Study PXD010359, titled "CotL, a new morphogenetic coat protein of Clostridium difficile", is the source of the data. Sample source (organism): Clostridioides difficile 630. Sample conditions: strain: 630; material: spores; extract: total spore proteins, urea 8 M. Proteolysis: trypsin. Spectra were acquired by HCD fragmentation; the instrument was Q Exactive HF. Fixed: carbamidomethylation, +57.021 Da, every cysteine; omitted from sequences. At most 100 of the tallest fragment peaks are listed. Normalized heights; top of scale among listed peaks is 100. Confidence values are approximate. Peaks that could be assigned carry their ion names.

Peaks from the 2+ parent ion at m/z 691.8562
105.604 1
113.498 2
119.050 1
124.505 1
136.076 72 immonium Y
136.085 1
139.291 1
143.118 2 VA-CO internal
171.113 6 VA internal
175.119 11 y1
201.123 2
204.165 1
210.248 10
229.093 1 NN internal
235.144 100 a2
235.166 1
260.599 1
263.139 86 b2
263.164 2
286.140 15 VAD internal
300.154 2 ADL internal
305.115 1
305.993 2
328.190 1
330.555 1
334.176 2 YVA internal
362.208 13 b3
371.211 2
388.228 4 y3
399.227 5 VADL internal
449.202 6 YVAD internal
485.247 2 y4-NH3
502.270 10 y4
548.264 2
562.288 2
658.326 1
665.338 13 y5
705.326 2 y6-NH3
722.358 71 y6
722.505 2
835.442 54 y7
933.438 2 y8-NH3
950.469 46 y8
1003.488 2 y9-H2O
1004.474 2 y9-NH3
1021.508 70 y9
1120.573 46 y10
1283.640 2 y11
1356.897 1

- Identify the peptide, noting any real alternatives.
  VYVADLGYNNVR
Confidence in the match: secure, 99%

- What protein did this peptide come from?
  Dehydrogenase (CD630_32510, Q17ZZ6), residues 210 to 221.

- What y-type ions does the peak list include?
  y1, y3, y4, y5, y6, y7, y8, y9, y10 and y11.